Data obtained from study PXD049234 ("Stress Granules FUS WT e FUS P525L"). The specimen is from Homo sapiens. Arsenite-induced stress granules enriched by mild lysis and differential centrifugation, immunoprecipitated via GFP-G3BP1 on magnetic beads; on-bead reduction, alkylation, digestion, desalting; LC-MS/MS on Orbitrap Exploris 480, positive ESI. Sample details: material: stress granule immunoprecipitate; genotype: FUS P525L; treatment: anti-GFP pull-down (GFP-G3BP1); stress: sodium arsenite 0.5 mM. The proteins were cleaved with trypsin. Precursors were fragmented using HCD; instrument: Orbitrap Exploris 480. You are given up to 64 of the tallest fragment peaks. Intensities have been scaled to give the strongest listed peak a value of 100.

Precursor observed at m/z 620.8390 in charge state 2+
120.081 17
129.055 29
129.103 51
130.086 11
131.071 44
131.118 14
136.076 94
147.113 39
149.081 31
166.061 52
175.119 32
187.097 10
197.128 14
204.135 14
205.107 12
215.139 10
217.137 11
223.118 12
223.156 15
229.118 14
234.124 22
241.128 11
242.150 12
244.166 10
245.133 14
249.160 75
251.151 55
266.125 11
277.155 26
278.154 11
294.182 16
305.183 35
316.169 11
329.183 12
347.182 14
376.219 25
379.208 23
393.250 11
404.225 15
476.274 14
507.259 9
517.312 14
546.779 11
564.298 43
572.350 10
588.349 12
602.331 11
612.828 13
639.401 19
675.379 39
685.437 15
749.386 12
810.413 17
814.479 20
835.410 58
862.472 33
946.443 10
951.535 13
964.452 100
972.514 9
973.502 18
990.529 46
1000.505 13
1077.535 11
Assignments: y1-H2O = 129.103 | y1-NH3 = 130.086 | y1 = 147.113 | a2 = 223.156 | b2 = 251.151 | y2 = 278.154 | b3 = 379.208 | y4 = 507.259 | y9(2+) = 564.298 | y5-H2O = 602.331 | y6 = 749.386 | b7 = 862.472 | y8-H2O = 972.514 | y8-NH3 = 973.502 | y8 = 990.529 | b9-NH3 = 1077.535
First choice: IHQLELQTMK (confidence 99%)
Mass error: -0.9 ppm
Explained intensity: 26%
Bond coverage: 8 of 9
Order not fixed by the main ion series: E5-L6